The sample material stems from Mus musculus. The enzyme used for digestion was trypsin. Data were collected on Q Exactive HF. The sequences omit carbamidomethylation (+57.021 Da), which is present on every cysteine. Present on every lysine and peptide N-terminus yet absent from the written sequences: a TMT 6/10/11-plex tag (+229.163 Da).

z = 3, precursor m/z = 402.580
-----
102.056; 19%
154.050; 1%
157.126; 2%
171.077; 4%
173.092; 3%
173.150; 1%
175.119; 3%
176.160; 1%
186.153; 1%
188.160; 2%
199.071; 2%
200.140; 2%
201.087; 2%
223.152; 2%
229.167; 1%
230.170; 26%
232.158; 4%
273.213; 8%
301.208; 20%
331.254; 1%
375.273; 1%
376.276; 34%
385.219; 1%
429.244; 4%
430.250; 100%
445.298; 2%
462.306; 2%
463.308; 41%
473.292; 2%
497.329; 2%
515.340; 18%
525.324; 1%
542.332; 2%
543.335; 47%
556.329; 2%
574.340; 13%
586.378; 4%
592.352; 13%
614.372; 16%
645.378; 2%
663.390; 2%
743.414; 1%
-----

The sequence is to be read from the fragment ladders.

Precursor: m/z 402.580; charge: 3+; neutral mass: 1204.718 Da.

We read the y series from the C-terminus, starting from water plus a proton (19.018):
y1 376.276: +357.258 = K(+229.16)
y2 463.308: +87.032 = S
y3 592.352: +129.044 = E
y4 663.390: +71.038 = A
The last y ion falls 542.34 short of MH+, which corresponds to a gap, not read here

Stepping through the b ions from the N-terminus, beginning from a proton (1.007):
b1 301.208: +300.201 = A with the terminal +229.16
b2 430.250: +129.042 = E
b3 543.335: +113.085 = L/I
b4 614.372: +71.037 = A
b5 743.414: +129.042 = E
Subtract the last b ion from the whole peptide (MH+, less water): 444.30 = tentatively K(+229.16) + S, order unknown

The spectrum is assigned to AELAESK, calculated mass 1204.707 Da. The masses do not tell L from I, so that choice is not read from the ladders.

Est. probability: 95%
Fragment ions: y1 = 376.28 | y2 = 463.31 | y2²⁺ = 232.16 | y3 = 592.35 | y4 = 663.39 | b1 = 301.21 | b2 = 430.25 | b3 = 543.34 | b4 = 614.37 | b5 = 743.41 | y2-H2O = 445.30 | y2-H2O²⁺ = 223.15 | y3-H2O = 574.34 | y4-H2O = 645.38 | b3-H2O = 525.32 | a1 = 273.21 | a3 = 515.34 | a4 = 586.38 | int. AE-CO = 173.09 | int. AE = 201.09 | Imm-E = 102.06 | tag ion = 230.17